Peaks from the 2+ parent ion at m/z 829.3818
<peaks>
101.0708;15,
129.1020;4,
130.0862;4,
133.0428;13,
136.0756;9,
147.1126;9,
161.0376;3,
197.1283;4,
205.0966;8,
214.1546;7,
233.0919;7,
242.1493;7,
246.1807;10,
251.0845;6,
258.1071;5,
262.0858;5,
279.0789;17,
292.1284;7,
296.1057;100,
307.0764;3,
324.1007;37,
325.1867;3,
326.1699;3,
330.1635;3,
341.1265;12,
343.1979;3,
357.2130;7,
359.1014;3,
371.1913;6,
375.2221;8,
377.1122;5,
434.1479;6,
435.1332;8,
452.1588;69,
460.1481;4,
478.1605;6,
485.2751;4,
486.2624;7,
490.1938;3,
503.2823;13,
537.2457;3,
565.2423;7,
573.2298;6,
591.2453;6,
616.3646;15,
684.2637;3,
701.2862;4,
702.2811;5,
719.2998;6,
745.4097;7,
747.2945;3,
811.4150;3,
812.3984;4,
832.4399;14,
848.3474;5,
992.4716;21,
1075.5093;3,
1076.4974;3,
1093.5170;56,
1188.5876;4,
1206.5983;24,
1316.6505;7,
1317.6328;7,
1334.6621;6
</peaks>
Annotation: y1 = 147.1126; y2 = 246.1807; y3 = 375.2221; y4 = 503.2823; y5 = 616.3646; y6 = 745.4097; y7 = 832.4399; y8 = 992.4716; y9 = 1093.5170; y10 = 1206.5983; y11 = 1334.6621; b2 = 324.1007; b3 = 452.1588; b4 = 565.2423; y1-H2O = 129.1020; y1-NH3 = 130.0862; y3-H2O = 357.2130; y4-H2O = 485.2751; y9-H2O = 1075.5093; y9-NH3 = 1076.4974; y10-H2O = 1188.5876; y11-H2O = 1316.6505; y11-NH3 = 1317.6328; b3-H2O = 434.1479; b3-NH3 = 435.1332; a1 = 133.0428; a2 = 296.1057; a4 = 537.2457; internal-QI-CO = 214.1546; internal-QI = 242.1493; internal-QE = 258.1071; internal-TC(+57.02) = 262.0858; internal-YQ = 292.1284; internal-QIT-H2O = 325.1867; internal-SEL = 330.1635; internal-QIT = 343.1979; internal-C(+57.02)SE-H2O = 359.1014; internal-ELQ = 371.1913; internal-C(+57.02)SE = 377.1122; internal-TC(+57.02)SE = 478.1605; internal-C(+57.02)SEL = 490.1938; immonium Q = 101.0708; immonium Y = 136.0756
Possible peptides:
1. C(+57.02)YQITC(+57.02)SELQEVK | 99%
Modified residues: carbamidomethylation on C1 and carbamidomethylation on C6
Error: +0.2 ppm
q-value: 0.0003
Measured neutral mass: 1656.749 Da
Order taken from the database: C1-Y2

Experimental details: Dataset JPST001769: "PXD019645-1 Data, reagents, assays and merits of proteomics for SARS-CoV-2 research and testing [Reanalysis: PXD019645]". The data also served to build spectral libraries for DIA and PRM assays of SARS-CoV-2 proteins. Protease for the digest: trypsin. Analysis was carried out on Orbitrap Fusion Lumos.